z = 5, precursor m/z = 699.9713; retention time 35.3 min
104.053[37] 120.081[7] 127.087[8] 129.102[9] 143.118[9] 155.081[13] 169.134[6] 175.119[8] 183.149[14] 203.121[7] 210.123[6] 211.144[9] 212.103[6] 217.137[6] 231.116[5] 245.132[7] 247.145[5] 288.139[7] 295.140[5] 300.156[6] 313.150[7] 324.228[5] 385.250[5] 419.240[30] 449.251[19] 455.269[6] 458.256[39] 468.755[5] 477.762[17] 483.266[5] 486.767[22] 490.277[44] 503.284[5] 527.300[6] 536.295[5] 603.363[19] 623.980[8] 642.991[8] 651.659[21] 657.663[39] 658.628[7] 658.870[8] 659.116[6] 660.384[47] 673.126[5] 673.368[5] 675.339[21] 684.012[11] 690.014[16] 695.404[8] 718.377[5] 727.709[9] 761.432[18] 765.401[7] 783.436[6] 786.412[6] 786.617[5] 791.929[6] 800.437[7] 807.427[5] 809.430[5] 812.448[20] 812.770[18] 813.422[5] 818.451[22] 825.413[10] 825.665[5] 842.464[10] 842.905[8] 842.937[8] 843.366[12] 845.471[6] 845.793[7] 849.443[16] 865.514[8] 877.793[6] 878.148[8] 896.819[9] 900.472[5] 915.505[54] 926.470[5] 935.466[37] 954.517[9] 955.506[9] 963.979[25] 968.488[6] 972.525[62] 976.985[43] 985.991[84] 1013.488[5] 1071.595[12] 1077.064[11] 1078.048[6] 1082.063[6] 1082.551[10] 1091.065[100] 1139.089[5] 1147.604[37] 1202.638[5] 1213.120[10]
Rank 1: VFVHTNKNFRLPEDGDTPIIMVGPGTGIAPFR (confidence 0.99)
Formula: C159H247N43O44S
Precursor error: +2.0 ppm
Matched intensity: 73%
Protein: assimilatory sulfite reductase (NADPH) (Amuc_0631, B2UPJ1)
Protein positions: 215-246
Organism: Akkermansia muciniphila
Precursor neutral mass: 3494.820 Da
Order not shown by the fragments: V1-F2, V3-E13, G15-D16, P30-F31
Ions assigned:
104.053: Imm-M
120.081: Imm-F
127.087: GP-28 internal
155.081: GP internal
175.119: y1
183.149: LP-28 internal
203.121: MV-28 internal
210.123: y3(2+)
211.144: LP internal
212.103: GPG internal
217.137: IM-28 internal
231.116: MV internal
245.132: IM internal
247.145: b2
288.139: MVG internal
313.150: GPGT internal
324.228: PII internal
419.240: y3
449.251: y9-18(2+)
455.269: PIIM internal
458.256: y9(2+)
477.762: y10-18(2+)
486.767: y10(2+)
490.277: y4
527.300: y11-18(2+)
603.363: y5
623.980: b16(3+)
657.663: b17(3+)
660.384: y6
690.014: b18(3+)
727.709: b19(3+)
761.432: y7
765.401: b20(3+)
791.929: b13(2+)
800.437: y8-18
809.430: b7-17
818.451: y8
849.443: b14(2+)
915.505: y9
926.470: b16-18(2+)
935.466: b16(2+)
954.517: y10-18
955.506: y10-17
972.525: y10
976.985: b17-18(2+)
985.991: b17(2+)
1071.595: y11
1082.063: b19-18(2+)
1082.551: b19-17(2+)
1091.065: b19(2+)
1139.089: b20-17(2+)
1147.604: b20(2+)
1202.638: y12
1213.120: b21(2+)

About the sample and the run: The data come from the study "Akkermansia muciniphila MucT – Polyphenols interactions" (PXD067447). Taxon: Akkermansia muciniphila ATCC BAA-835. Sample conditions: strain: MucT (ATCC BAA-835); material: cells; medium: basal medium; treatment: vehicle control; time: 12 h. Digested with trypsin. For these measurements the instrument was Orbitrap Exploris 480 and fragmentation was done by HCD.